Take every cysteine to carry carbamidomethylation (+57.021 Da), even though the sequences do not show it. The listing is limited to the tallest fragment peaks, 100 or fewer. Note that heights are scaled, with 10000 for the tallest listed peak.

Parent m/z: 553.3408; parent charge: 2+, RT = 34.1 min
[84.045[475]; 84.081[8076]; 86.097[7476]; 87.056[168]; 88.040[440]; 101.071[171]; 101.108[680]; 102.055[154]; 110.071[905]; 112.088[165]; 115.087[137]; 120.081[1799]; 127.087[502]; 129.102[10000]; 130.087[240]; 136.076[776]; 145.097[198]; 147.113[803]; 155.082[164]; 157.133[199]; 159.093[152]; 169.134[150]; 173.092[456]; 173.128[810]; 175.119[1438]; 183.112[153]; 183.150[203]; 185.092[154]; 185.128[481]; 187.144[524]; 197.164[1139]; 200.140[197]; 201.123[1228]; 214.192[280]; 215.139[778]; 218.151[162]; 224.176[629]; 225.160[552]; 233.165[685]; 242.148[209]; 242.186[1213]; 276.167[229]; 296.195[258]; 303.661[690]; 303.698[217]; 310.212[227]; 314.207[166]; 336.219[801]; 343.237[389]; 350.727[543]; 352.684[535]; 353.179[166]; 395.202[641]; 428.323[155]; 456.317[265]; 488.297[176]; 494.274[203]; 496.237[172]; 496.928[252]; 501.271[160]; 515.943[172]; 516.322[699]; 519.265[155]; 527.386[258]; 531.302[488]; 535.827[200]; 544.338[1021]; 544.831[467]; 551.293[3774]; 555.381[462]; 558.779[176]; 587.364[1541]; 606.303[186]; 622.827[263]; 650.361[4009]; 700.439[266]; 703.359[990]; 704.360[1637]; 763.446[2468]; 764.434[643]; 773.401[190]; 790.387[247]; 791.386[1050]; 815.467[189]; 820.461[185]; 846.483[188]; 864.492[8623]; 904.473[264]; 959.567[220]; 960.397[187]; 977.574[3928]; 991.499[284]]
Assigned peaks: [(175.119, "y1"), (395.202, "y3"), (494.274, "y4"), (551.293, "y5"), (650.361, "y6"), (763.446, "y7"), (864.492, "y8"), (977.574, "y9"), (242.186, "b2"), (343.237, "b3"), (456.317, "b4"), (555.381, "b5"), (846.483, "y8-H2O"), (959.567, "y9-H2O"), (224.176, "b2-H2O"), (225.160, "b2-NH3"), (101.108, "a1"), (214.192, "a2"), (428.323, "a4"), (544.338, "precursor-H2O++"), (544.831, "precursor-NH3++"), (187.144, "internal-LT-CO"), (215.139, "internal-LT"), (296.195, "internal-TLV-H2O"), (314.207, "internal-TLV"), (84.081, "K-NH3 immonium"), (86.097, "L/I immonium"), (112.088, "R-NH3 immonium"), (136.076, "Y immonium")]
Candidates:
1. KLTLVGVGYR | very high
Modifications: none
Formula: C51H88N14O13
Calculated mass: 1104.6655 Da
Backbone bonds with an ion: 8 of 9
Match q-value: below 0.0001
Neutral mass: 1104.667 Da
Residues whose order the peaks leave open: G8-Y9
Likely also present: NGPFKDADDLANRVK [z=3] - y1 147.113, y4 516.322, y5 587.364, y7 815.467, b9 960.397

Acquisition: Source organism: Burkholderia sp. H5.7(2011). Sample conditions: strain: SRS-46; genome: SAMN08567954; material: cells; treatment: uranyl nitrate; dose: 1000 µM uranium; time: 1 day; medium: 4 M medium with 0.04% yeast extract. Digestion: trypsin. Acquired on Q Exactive.